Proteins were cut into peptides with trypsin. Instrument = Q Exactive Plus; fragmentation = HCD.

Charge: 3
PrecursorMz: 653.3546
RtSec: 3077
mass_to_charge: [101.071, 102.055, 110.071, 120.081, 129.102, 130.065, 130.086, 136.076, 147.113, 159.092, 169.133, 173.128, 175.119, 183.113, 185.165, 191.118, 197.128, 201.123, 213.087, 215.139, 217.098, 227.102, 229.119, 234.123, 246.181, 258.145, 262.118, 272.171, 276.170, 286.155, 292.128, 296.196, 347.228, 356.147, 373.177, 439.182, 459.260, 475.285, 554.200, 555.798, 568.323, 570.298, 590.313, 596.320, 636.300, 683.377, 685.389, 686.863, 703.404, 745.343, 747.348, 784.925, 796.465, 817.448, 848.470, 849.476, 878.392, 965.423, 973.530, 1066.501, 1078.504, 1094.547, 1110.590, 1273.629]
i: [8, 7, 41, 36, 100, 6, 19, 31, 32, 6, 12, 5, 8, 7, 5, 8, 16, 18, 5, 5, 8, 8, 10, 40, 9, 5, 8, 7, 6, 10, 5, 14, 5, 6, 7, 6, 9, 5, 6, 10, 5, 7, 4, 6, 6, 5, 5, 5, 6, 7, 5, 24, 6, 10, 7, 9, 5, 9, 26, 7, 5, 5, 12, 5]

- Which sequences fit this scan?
  NFKPVVYHGVNLDQTVK (prob. 99%)

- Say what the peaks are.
  101.071 [imm(Q)]; 110.071 [imm(H)]; 120.081 [imm(F)]; 129.102 [y1-H2O+]; 130.086 [y1-NH3+]; 136.076 [imm(Y)]; 147.113 [y1+]; 169.133 [PV-CO internal]; 173.128 [TV-CO internal]; 183.113 [TV-H2O internal]; 197.128 [PV internal]; 201.123 [TV internal]; 234.123 [a2+]; 246.181 [y2+]; 262.118 [b2+]; 276.170 [FK internal]; 296.196 [PVV internal]; 347.228 [y3+]; 459.260 [PVVY internal]; 475.285 [y4+]; 555.798 [y10++]; 568.323 [b5-H2O+]; 590.313 [y5+]; 596.320 [PVVYH internal]; 685.389 [y6-H2O+]; 686.863 [y12++]; 703.404 [y6+]; 784.925 [y14++]; 817.448 [y7+]; 848.470 [b7+]; 973.530 [y9+]; 1110.590 [y10+]
Further peaks fit a co-eluting peptide: EVLSMDDEIQK (2+), giving 229.119 [b2+]; 747.348 [y6+]; 878.392 [y7+]; 965.423 [y8+]; 1078.504 [y9+]